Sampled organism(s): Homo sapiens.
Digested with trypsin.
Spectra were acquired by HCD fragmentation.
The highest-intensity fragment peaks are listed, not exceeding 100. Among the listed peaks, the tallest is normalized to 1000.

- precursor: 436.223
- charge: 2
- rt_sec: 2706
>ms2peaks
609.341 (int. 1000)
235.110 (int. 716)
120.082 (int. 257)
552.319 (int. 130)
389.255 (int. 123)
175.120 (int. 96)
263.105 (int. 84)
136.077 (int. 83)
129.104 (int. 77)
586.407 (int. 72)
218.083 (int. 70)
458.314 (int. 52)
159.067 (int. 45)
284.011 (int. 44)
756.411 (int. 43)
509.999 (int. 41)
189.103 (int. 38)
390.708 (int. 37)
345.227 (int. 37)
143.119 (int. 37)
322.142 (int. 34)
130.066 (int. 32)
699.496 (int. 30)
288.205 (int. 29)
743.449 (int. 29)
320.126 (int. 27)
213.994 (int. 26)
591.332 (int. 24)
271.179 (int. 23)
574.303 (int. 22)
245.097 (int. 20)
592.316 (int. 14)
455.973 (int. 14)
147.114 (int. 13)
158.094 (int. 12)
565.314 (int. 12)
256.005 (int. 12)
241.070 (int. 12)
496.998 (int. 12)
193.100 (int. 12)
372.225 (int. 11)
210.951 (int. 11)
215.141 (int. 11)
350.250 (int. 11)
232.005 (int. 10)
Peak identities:
  120.082 imm F
  136.077 imm Y
  158.094 y1-NH3
  175.120 y1
  215.141 internal TL
  235.110 a2
  245.097 b2-H2O
  263.105 b2
  271.179 y2-NH3
  288.205 y2
  320.126 b3
  322.142 internal GYT
  372.225 y3-NH3
  389.255 y3
  552.319 y4
  591.332 y5-H2O
  592.316 y5-NH3
  609.341 y5
  756.411 y6
Sequences that fit:
  N[+0.9840]FGYTLR	0.99
Elemental formula: C40H58N10O12
Share of listed intensity explained: 77%
Source protein: Heparin cofactor 2 (SERPIND1, P05546)
Species: Homo sapiens
Precursor neutral mass: 870.431 Da